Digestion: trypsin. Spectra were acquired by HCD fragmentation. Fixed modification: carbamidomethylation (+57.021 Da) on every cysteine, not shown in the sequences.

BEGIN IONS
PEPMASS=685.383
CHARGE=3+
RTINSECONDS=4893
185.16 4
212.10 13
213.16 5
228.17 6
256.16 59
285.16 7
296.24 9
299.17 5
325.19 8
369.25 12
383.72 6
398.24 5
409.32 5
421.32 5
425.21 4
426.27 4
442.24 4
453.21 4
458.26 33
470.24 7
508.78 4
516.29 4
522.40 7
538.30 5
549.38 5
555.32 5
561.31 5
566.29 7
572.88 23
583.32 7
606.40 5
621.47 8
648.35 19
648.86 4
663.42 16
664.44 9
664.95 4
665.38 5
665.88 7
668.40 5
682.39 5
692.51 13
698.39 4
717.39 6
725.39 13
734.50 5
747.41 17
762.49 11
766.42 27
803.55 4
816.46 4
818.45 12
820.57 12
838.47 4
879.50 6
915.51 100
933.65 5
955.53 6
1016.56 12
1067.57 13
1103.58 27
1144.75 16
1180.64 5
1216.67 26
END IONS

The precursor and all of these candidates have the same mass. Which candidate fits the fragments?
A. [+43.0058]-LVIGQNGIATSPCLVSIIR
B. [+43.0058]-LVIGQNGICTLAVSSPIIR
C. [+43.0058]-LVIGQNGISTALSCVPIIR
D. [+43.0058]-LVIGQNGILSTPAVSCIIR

Chosen: D ([+43.0058]-LVIGQNGILSTPAVSCIIR).

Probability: 99%
Peak annotations:
y8+ 915.51
b2+ 256.16
y8++ 458.26
y10+ 1103.58
y11+ 1216.67
y5+ 648.35
y6+ 747.41
b7+ 725.39
b3+ 369.25
y9+ 1016.56
y7+ 818.45
y12++ isotope 665.88
internal NGI 285.16
a2+ 228.17
internal VIGQ 398.24
internal IGQ 299.17
y4+ 561.31
y12++ 665.38
internal VI 213.16
b8+ 838.47
internal VI-CO 185.16
b4+ 426.27
y9++ 508.78